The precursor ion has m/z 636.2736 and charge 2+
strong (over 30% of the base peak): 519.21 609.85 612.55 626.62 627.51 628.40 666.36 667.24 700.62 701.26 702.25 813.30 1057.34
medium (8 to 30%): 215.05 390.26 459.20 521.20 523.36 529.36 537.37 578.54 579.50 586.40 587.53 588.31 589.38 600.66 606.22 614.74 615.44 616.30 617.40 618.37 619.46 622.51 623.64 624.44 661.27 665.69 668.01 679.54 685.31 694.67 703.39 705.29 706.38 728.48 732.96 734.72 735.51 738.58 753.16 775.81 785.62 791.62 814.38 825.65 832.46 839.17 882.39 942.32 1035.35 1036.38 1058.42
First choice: DVDEFFENEK
ID confidence: 99%
Close rivals: none
PTMs: none
Elemental formula: C56H78N12O22
Calculated monoisotopic mass: 1270.5354 Da
Matched intensity: 33%
From protein: Sorting nexin (CGI_10006896, K1PEW1)
Residues: 206-215
Organism: Magallana gigas
Measured neutral mass: 1270.533 Da
Order not shown by the fragments: D1-V2, N8-K10
Assigned peaks: y3 at 390.26, y4 at 519.21, y5 at 666.36, y6 at 813.30, y7 at 942.32, y8 at 1057.34, y8^2 at 529.36, b2 at 215.05, b4 at 459.20, b5 at 606.22, b6 at 753.16, b7 at 882.39, p-H2O^2 at 627.51, y6+i at 814.38, y8+i at 1058.42

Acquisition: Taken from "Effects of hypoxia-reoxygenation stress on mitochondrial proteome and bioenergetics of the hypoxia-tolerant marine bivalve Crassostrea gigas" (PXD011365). The biological source of the sample is Magallana gigas. Sample conditions: material: gill mitochondria; extract: phosphoprotein-enriched mitochondrial proteins. Protease used: trypsin. Fragment masses are of low resolution, good to about 0.5 m/z.